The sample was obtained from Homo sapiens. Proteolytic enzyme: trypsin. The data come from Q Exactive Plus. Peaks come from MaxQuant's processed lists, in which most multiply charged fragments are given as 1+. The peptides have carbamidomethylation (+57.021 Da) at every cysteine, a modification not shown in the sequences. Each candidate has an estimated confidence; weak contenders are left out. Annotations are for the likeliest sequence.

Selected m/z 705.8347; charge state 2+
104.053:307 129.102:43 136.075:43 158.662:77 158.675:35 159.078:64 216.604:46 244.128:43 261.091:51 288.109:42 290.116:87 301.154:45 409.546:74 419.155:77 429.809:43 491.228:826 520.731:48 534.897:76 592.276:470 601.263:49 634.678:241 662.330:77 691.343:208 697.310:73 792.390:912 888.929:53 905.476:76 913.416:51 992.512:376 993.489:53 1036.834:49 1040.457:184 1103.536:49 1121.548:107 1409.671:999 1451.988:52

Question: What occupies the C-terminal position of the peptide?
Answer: Residue: lysine (K).

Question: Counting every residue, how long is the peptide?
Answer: The peptide is 13 residues long.

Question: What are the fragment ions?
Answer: M immonium = 104.053, y1-H2O = 129.102, b2 = 159.078, ME internal = 261.091, b3 = 290.116, b4 = 419.155, y4 = 491.228, y5 = 592.276, b6-H2O = 601.263, y6 = 691.343, y7 = 792.390, y8 = 905.476, y9 = 992.512, y10-H2O = 1103.536, y10 = 1121.548

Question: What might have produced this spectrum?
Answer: TGMESLTVTPCSK
Certainty: 99%

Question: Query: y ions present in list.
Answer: y4, y5, y6, y7, y8, y9 and y10.

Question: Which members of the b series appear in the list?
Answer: b2, b3 and b4.